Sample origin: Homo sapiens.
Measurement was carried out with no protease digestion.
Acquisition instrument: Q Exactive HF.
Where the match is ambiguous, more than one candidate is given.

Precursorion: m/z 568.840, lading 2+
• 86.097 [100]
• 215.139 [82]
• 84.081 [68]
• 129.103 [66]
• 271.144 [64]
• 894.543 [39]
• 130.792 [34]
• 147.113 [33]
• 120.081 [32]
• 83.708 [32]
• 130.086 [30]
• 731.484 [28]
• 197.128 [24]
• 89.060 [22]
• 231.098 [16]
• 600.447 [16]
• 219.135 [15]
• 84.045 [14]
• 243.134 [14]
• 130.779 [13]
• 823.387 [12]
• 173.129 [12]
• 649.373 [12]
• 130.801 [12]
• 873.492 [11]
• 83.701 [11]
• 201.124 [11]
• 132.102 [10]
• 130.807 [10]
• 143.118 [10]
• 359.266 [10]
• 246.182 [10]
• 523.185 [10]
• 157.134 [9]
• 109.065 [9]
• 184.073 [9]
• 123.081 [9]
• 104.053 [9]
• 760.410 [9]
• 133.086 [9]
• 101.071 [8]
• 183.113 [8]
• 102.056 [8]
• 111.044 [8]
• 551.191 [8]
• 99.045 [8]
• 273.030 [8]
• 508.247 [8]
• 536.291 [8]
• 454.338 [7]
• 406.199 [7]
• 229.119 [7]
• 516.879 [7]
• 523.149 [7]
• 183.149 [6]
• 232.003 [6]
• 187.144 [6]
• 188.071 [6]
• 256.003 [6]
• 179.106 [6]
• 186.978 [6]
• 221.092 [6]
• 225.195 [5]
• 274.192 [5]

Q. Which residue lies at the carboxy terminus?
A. Lysine (K).

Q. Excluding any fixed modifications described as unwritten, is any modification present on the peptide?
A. No, none to report.

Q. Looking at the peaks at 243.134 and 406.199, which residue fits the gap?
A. Measured gap 163.065 versus residue mass 163.063: a match to tyrosine (Y).

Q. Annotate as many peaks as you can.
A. y1 +K = 147.113, y2 +V = 246.182, y3 +L = 359.266, y5 +KI = 600.447, y6 +M = 731.484, y7 +Y = 894.543, b2 +EI = 243.134, b3 +Y = 406.199, y1-H2O = 129.103, y1-NH3 = 130.086, y4-H2O = 454.338, b6-H2O = 760.410, b7-H2O = 873.492, a1 = 102.056, a2 = 215.139, int IYMK = 536.291, immonium E-H2O = 84.045, immonium K-NH3 = 84.081, immonium L/I = 86.097, immonium M = 104.053

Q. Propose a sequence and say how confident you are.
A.
  EIYMKILVK - firm, 99%

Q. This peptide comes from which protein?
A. Glycerol-3-phosphate acyltransferase 3 (GPAT3, Q53EU6), residues 36 to 44.

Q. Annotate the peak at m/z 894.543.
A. What appears at m/z 894.543 is y7, namely the last 7 residues (YMKILVK), charge 1+.

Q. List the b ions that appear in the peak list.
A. b2 and b3.

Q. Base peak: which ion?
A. The m/z 86.097 peak is immonium L/I, meaning the immonium ion of leucine or isoleucine.